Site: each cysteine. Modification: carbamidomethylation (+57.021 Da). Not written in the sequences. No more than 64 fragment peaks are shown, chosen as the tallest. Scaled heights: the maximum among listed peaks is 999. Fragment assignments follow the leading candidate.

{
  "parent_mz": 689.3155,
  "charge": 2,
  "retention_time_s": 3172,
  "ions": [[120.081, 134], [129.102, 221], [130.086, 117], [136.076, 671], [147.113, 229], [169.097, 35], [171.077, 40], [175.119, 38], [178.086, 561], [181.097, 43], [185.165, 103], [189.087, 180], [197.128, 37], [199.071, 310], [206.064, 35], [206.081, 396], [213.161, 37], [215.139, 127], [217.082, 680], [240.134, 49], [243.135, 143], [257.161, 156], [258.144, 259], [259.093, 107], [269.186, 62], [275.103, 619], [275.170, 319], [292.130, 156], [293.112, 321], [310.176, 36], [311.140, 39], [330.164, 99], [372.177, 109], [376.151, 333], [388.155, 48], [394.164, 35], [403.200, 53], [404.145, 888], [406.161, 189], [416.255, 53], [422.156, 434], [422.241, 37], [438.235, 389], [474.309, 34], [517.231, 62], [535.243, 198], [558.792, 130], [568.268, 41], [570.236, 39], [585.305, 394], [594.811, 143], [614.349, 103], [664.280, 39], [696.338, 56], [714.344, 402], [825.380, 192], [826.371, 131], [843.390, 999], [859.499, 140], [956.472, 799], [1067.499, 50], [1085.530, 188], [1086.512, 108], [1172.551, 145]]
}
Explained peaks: 120.081 [imm. F], 129.102 [y1-H2O+], 130.086 [y1-NH3+], 136.076 [imm. Y], 147.113 [y1+], 178.086 [a1+], 189.087 [internal SE-CO], 199.071 [internal SE-H2O], 206.081 [b1+], 215.139 [internal EI-CO], 217.082 [internal SE], 243.135 [internal EI], 257.161 [y2-H2O+], 258.144 [y2-NH3+], 259.093 [internal EE], 275.103 [b2-H2O+], 275.170 [y2+], 292.130 [internal YQ], 293.112 [b2+], 311.140 [internal FY], 330.164 [internal SEI], 372.177 [internal EIE], 394.164 [a3+], 404.145 [b3-H2O+], 406.161 [internal EEF], 422.156 [b3+], 438.235 [y3+], 517.231 [b4-H2O+], 535.243 [b4+], 568.268 [y4-NH3+], 585.305 [y4+], 664.280 [b5+], 696.338 [y5-H2O+], 714.344 [y5+], 825.380 [y6-H2O+], 826.371 [y6-NH3+], 843.390 [y6+], 956.472 [y7+], 1067.499 [y8-H2O+], 1085.530 [y8+], 1172.551 [y9+]
Proposed peptide: [+42.0106]-YSEIEEFYQK
How sure: 99%
Alternatives: none close
Mods: acetylation on the N-terminus; Precursor error: +2.1 ppm; Explained intensity: 87%; Bond coverage: 9 of 9; Species: Homo sapiens

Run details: The origin of the sample is Homo sapiens. Digestion of the proteins employed trypsin. These are HCD spectra.